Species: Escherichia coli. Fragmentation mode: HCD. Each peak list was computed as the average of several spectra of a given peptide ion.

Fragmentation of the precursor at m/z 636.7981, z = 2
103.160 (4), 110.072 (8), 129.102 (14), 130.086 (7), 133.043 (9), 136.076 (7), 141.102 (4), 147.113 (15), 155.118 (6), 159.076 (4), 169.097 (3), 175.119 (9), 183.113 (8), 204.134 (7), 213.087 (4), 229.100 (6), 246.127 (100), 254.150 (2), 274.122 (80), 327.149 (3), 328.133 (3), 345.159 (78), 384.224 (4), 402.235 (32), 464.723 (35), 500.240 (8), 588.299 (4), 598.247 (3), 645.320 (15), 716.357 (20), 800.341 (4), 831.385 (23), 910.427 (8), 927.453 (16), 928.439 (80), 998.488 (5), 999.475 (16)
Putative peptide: C[Carbamidomethyl]LAPN[Deamidated]AGGEPTGK
Probability: 0.99
Modified residues: carbamidomethylation on C1 and deamidation on N5 | Bonds covered: 9 of 12 | From protein: Superoxide dismutase [Fe] (sodB, P0AGD3) | Location: 80-92 | Protein's organism: Escherichia coli | Residues the ladder does not order: C1-L2, G8-E9, P10-T11
Peak identities:
129.10  y1-18
130.09  y1-17
133.04  a1
141.10  int AP-28
147.11  y1
159.08  int TG
169.10  int AP
204.13  y2
213.09  int PN[Deamidated]
246.13  a2
274.12  b2
327.15  b3-18
345.16  b3
384.22  y4-18
402.24  y4
464.72  y10^2
500.24  y11^2
588.30  y6
645.32  y7
716.36  y8
831.39  y9
910.43  y10-18
928.44  y10
999.48  y11